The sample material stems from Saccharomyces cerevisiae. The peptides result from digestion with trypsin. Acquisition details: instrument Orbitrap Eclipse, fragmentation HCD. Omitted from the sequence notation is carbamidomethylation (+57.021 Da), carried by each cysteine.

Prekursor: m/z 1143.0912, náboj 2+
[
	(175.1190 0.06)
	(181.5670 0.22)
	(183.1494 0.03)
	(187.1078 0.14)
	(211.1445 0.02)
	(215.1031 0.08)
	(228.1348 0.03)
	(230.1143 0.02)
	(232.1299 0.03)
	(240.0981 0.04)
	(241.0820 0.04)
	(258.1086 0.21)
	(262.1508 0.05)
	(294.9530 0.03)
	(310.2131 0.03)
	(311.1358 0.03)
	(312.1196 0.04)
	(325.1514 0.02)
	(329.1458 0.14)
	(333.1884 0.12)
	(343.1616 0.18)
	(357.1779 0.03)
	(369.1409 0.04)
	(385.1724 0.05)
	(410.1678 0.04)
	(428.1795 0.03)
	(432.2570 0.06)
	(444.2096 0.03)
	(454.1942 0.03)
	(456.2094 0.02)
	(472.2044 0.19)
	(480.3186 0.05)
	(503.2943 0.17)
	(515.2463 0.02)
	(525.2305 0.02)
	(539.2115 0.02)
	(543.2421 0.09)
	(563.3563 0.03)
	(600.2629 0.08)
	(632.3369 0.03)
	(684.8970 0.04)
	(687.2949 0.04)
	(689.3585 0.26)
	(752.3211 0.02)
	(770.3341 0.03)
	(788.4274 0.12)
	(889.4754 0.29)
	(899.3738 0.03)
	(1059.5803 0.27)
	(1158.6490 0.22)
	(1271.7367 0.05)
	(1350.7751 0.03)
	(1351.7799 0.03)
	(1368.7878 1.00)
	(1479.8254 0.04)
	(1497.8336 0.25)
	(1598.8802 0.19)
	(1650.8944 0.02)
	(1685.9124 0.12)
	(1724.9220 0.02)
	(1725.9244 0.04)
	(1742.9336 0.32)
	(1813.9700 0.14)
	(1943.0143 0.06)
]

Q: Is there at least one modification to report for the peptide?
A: Yes, it has acetylation on K13.

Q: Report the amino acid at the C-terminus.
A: Arginine, symbol R.

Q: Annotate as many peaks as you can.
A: y1 +R 175.1190 | y2 +S 262.1508 | y3 +A 333.1884 | y4 +V 432.2570 | y5 +A 503.2943 | y6 +E 632.3369 | y7 +G 689.3585 | y8 +V 788.4274 | y9 +T 889.4754 | y10 +K[Acetyl] 1059.5803 | y11 +V 1158.6490 | y12 +I 1271.7367 | y13 +P 1368.7878 | y13²⁺ 684.8970 | y14 +E 1497.8336 | y15 +T 1598.8802 | y16 +S 1685.9124 | y17 +G 1742.9336 | y18 +A 1813.9700 | y19 +E 1943.0143 | b2 +DV 215.1031 | b3 +Q 343.1616 | b4 +E 472.2044 | b5 +A 543.2421 | b6 +G 600.2629 | b7 +S 687.2949 | y13-H2O 1350.7751 | y14-H2O 1479.8254 | y17-H2O 1724.9220 | b3-H2O 325.1514 | b4-H2O 454.1942 | b5-H2O 525.2305 | b8-H2O 770.3341 | b9-H2O 899.3738 | a2 187.1078 | a4 444.2096 | a5 515.2463 | internal PI-CO 183.1494 | internal PI 211.1445 | internal VQ 228.1348 | internal QE-CO 230.1143 | internal QE-H2O 240.0981 | internal QE 258.1086 | internal PIV 310.2131 | internal QEA-H2O 311.1358 | internal QEA 329.1458 | internal VQE 357.1779 | internal PIVK[Acetyl] 480.3186 | y13-H2O iso1 1351.7799 | y17-H2O iso1 1725.9244

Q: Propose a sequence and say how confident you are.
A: DVQEAGSTEPIVK[Acetyl]TVGEAVASR
Probability correct: 0.99

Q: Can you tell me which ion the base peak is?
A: m/z 1368.7878 is due to y13, that is, the last 13 residues (PIVKTVGEAVASR), charge 1+.

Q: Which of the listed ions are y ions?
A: y1, y2, y3, y4, y5, y6, y7, y8, y9, y10, y11, y12, y13, y14, y15, y16, y17, y18 and y19.